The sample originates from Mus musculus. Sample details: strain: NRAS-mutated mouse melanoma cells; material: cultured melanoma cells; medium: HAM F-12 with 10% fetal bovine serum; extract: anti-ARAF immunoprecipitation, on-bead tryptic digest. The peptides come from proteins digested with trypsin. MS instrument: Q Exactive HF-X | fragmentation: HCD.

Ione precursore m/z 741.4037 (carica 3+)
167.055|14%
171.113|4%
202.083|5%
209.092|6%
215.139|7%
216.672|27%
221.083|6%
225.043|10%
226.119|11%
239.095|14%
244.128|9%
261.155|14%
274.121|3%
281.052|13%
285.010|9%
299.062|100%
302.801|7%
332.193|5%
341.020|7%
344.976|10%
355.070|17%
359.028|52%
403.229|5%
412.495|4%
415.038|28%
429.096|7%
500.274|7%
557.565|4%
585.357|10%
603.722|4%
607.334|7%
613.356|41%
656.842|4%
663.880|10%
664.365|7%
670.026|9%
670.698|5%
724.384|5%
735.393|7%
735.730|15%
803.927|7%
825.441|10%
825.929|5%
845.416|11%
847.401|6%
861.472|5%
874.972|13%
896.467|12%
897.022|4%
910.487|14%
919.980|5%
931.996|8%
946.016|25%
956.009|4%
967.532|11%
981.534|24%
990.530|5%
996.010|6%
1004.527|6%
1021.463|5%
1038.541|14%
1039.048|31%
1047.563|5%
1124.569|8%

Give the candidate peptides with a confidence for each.
LTPQGQRDLDRIAGQVAAANK
Estimated probability: 0.99
Lower-ranked matches: none

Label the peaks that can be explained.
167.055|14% ?
171.113|4% ?
202.083|5% ?
209.092|6% ?
215.139|7% b2
216.672|27% ?
221.083|6% ?
225.043|10% ?
226.119|11% ?
239.095|14% ?
244.128|9% y2-NH3
261.155|14% y2
274.121|3% ?
281.052|13% ?
285.010|9% ?
299.062|100% ?
302.801|7% ?
332.193|5% y3
341.020|7% ?
344.976|10% ?
355.070|17% ?
359.028|52% ?
403.229|5% y4
412.495|4% ?
415.038|28% ?
429.096|7% ?
500.274|7% ?
557.565|4% ?
585.357|10% ?
603.722|4% ?
607.334|7% y12^2
613.356|41% ?
656.842|4% ?
663.880|10% y13^2
664.365|7% ?
670.026|9% y19^3
670.698|5% ?
724.384|5% b13-NH3^2
735.393|7% precursor-H2O^3
735.730|15% precursor-NH3^3
803.927|7% ?
825.441|10% b15^2
825.929|5% ?
845.416|11% ?
847.401|6% ?
861.472|5% ?
874.972|13% b16^2
896.467|12% b8
897.022|4% ?
910.487|14% b17^2
919.980|5% ?
931.996|8% ?
946.016|25% b18^2
956.009|4% y18^2
967.532|11% ?
981.534|24% b19^2
990.530|5% ?
996.010|6% y19-NH3^2
1004.527|6% y19^2
1021.463|5% ?
1038.541|14% b20^2
1039.048|31% b20^2 iso1
1047.563|5% ?
1124.569|8% b10